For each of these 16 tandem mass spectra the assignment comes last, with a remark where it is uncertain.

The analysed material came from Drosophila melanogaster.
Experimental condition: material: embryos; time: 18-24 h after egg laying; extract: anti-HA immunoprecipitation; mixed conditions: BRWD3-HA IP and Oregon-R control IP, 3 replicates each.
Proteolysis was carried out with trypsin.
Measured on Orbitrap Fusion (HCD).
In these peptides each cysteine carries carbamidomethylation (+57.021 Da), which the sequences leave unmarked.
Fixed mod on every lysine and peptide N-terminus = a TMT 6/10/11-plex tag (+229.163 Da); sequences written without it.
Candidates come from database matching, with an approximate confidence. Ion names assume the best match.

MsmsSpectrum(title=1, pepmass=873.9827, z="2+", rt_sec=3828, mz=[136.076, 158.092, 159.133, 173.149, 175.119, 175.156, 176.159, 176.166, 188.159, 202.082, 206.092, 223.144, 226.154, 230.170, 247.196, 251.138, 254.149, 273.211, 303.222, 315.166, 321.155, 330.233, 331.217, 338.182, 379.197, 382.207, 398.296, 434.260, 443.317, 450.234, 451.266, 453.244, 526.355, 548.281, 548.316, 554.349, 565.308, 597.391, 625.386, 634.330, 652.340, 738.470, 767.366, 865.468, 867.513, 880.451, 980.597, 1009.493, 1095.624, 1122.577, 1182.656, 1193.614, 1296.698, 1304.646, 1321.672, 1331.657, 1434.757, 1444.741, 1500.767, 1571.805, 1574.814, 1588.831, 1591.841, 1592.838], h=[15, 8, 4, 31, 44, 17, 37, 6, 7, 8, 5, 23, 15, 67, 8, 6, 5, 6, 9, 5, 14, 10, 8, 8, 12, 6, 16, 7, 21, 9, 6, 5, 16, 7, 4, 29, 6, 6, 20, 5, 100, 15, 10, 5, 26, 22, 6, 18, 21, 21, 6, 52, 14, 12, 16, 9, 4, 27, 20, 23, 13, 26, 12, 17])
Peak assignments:
- y1, 175.119
- y8, 1009.493
- y9, 1122.577
- y10, 1193.614
- b3, 554.349
- b4, 625.386
- b5, 738.470
- y1-17, 158.092
- b8-17, 1095.624
- b8-17^2+, 548.316
- a3, 526.355
- a4, 597.391
- prec-17^2+, 865.468
- tag ion, 230.170
Match: NLPALRAM[Oxidation]EM[Oxidation]ALR - very low

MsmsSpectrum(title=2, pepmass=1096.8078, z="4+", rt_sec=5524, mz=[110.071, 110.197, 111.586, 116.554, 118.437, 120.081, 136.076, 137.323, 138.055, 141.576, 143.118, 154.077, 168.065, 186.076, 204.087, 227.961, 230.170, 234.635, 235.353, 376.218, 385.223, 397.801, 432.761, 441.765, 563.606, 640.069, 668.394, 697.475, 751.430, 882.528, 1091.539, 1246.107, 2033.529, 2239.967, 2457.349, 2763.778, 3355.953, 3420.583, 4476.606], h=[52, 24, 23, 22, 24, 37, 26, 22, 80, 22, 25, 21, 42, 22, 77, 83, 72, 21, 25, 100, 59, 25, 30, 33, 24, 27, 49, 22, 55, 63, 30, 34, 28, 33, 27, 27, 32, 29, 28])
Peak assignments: no ion series assigned
Match: no reliable match

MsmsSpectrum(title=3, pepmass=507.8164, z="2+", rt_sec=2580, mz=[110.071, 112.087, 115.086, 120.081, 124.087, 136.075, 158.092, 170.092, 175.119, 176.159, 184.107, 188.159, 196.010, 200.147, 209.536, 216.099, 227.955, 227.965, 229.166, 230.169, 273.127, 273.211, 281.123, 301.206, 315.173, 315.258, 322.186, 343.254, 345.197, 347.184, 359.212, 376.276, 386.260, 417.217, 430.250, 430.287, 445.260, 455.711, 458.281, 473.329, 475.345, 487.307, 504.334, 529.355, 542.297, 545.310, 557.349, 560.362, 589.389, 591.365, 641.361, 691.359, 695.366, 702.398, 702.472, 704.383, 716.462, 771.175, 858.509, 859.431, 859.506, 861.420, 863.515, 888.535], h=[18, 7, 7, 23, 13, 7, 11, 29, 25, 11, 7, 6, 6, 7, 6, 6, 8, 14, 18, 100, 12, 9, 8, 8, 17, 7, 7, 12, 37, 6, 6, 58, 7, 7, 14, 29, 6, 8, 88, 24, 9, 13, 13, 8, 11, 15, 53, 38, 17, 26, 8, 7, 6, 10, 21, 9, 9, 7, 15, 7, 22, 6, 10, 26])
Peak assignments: no ion series assigned
Match: none found

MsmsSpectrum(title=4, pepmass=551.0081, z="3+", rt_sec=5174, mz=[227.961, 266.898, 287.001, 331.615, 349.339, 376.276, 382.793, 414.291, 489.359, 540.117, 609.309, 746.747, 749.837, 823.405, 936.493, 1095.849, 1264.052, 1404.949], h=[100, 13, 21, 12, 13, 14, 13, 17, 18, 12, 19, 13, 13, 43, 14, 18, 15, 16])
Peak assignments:
- y1, 376.276
- y2, 489.359
- b3, 609.309
- b5, 823.405
- b6, 936.493
Match: YSEVDIILLK - fairly high

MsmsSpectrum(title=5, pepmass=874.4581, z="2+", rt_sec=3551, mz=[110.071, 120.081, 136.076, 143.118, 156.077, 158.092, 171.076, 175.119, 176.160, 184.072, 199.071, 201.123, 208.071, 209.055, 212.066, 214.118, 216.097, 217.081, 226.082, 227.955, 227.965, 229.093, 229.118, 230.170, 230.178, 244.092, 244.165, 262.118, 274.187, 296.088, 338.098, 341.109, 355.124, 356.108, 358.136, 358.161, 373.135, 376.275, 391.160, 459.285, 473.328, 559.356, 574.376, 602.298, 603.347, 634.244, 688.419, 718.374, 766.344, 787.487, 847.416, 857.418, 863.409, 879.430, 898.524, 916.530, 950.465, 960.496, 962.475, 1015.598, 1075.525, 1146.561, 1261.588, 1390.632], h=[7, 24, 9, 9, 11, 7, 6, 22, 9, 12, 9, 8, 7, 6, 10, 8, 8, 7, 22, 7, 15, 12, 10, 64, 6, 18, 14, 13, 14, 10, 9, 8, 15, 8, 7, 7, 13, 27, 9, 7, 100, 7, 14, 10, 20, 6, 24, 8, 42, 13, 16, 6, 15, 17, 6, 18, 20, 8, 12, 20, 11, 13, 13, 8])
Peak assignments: no ion series assigned
Match: no confident match

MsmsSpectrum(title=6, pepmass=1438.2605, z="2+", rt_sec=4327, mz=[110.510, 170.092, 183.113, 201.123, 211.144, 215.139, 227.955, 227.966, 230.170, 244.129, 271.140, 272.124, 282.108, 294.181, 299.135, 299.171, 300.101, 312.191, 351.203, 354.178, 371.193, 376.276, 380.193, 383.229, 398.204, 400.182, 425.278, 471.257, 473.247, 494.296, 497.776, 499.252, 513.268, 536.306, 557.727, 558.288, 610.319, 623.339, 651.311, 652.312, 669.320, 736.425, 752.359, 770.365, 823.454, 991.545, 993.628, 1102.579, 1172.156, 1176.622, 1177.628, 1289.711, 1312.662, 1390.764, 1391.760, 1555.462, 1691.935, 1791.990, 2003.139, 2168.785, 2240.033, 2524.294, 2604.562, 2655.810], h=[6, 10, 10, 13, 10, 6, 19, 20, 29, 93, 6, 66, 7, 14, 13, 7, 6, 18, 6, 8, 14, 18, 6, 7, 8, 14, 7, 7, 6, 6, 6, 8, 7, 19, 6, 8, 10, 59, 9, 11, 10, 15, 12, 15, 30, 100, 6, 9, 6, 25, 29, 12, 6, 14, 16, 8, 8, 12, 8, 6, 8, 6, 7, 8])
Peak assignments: no ion series assigned
Match: unassigned

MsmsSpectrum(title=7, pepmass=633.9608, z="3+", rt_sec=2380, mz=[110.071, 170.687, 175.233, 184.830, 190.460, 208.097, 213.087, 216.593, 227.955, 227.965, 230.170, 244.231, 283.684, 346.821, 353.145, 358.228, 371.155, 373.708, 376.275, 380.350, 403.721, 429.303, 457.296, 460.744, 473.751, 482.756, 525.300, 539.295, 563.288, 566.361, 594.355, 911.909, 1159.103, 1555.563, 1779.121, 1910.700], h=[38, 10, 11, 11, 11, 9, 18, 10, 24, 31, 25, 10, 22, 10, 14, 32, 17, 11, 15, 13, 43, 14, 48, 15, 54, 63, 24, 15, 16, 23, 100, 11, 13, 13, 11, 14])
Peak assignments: no ion series assigned
Match: no reliable match

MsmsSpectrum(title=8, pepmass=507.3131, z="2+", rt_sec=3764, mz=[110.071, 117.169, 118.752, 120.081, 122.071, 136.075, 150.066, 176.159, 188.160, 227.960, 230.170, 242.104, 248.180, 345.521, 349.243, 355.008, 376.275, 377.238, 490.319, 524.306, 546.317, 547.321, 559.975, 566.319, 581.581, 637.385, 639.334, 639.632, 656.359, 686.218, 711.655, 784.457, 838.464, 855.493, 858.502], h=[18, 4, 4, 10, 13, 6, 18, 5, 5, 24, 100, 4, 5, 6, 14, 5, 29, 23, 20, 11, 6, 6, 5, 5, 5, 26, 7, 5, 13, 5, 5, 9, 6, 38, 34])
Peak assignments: no ion series assigned
Match: unknown

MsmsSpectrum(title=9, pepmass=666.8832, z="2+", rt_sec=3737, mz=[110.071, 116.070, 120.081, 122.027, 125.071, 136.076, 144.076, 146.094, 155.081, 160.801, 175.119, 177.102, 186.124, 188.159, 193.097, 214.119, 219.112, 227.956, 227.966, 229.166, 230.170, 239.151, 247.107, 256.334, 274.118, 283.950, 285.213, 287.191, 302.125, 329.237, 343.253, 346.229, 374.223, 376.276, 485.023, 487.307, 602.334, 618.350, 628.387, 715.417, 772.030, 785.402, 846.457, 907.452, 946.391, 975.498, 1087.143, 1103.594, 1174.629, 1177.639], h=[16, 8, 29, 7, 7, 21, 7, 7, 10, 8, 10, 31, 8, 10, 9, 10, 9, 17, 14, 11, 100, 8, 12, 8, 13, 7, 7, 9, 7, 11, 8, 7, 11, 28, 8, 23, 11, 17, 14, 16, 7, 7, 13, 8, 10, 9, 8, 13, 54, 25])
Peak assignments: no ion series assigned
Match: no reliable match

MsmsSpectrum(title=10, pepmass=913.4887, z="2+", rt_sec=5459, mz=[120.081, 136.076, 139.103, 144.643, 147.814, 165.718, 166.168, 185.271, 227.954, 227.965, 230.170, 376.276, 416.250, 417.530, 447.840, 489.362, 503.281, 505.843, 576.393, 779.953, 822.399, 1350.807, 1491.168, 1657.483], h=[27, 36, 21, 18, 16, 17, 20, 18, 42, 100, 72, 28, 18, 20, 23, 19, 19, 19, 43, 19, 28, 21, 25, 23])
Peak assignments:
- y1, 376.276
- y2, 489.362
- y3, 576.393
- b1, 416.250
- b2, 503.281
- b5, 822.399
- imm F, 120.081
- tag ion, 230.170
Match: WSGFDEIADSLK - fairly high

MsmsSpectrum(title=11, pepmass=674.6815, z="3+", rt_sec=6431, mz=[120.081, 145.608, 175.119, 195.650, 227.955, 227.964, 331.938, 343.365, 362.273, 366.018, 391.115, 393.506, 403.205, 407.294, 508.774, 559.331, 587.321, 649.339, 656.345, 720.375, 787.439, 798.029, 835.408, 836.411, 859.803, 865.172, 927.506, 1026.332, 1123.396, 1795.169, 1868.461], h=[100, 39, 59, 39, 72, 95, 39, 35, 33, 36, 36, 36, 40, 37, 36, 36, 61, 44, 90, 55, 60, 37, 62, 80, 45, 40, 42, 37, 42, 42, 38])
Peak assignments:
- y1, 175.119
- y3, 403.205
- y5, 649.339
- y6, 720.375
- y7, 835.408
- b3, 587.321
- b5, 787.439
- b4-18, 656.345
- b7-18, 927.506
- a3, 559.331
- imm F, 120.081
Match: DIESLASEIDAFVNNR - fairly high

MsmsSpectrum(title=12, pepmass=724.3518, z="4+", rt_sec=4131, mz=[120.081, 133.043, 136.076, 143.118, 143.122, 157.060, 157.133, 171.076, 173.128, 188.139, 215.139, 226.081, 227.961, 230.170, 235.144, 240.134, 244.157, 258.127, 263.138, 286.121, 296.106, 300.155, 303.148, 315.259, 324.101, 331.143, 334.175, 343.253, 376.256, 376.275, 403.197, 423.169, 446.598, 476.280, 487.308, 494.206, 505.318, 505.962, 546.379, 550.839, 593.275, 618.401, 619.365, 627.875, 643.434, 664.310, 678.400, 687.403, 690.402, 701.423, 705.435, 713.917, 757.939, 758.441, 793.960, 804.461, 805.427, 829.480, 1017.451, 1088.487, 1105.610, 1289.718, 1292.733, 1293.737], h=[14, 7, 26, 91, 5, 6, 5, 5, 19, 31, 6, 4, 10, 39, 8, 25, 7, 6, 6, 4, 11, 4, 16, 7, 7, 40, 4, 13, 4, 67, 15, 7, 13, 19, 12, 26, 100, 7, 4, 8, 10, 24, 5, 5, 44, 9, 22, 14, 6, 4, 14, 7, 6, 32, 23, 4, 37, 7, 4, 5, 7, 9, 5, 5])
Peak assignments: no ion series assigned
Match: unassigned

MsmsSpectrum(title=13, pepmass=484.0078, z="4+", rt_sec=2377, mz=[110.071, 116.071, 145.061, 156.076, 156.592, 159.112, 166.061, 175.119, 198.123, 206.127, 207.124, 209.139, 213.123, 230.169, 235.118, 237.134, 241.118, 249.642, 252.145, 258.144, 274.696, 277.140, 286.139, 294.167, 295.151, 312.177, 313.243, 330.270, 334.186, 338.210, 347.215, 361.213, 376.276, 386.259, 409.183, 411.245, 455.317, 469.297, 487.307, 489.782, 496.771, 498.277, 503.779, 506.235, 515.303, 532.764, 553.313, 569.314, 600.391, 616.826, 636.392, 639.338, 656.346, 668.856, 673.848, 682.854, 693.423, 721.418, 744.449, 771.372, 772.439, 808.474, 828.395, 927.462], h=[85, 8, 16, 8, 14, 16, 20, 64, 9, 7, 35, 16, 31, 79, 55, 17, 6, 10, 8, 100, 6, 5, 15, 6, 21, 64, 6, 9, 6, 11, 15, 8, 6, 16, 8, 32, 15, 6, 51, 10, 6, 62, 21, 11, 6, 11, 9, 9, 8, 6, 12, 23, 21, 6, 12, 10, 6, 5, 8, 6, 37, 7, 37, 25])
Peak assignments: no ion series assigned
Match: unassigned

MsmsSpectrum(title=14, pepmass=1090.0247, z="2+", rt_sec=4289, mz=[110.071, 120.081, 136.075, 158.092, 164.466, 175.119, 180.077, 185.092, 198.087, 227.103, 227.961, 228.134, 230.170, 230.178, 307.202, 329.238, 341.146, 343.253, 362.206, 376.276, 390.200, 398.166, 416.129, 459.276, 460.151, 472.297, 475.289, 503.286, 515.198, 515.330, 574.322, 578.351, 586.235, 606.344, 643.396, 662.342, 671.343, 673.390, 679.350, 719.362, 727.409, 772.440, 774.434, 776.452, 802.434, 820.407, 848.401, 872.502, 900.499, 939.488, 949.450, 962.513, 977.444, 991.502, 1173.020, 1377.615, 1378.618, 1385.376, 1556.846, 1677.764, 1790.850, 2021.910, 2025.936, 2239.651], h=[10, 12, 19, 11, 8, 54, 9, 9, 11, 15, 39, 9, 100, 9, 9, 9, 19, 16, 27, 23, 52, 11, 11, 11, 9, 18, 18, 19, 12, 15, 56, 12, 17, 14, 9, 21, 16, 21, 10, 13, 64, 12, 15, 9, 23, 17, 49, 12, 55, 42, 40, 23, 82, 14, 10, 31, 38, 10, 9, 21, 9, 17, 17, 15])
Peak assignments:
- y1, 175.119
- y13, 1377.615
- b1, 390.200
- b2, 503.286
- b3, 574.322
- b4, 673.390
- b5, 802.434
- y1-17, 158.092
- a1, 362.206
- a2, 475.289
- a5, 774.434
- internal EPGN, 398.166
- imm F, 120.081
- tag ion, 230.170
- y13 isotope, 1378.618
Match: CIAVEPGNEWFATGAGDR - fairly high

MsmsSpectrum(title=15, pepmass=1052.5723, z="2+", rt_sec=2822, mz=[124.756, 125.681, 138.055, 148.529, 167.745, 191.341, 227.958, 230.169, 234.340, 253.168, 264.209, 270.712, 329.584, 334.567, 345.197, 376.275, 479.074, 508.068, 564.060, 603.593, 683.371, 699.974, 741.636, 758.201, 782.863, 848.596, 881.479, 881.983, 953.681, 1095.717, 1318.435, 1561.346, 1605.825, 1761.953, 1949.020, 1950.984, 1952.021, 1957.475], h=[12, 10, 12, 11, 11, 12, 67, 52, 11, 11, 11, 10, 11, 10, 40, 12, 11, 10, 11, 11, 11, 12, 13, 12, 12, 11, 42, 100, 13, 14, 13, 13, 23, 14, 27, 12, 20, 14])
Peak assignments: no ion series assigned
Match: unidentified

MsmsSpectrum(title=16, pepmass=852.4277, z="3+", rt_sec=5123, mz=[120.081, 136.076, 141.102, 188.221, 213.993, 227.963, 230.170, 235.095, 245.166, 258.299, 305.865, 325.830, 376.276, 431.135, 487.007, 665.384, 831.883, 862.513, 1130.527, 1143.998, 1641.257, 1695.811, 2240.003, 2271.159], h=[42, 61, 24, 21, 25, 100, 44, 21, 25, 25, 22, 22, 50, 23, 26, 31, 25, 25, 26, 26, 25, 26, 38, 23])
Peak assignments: no ion series assigned
Match: not identified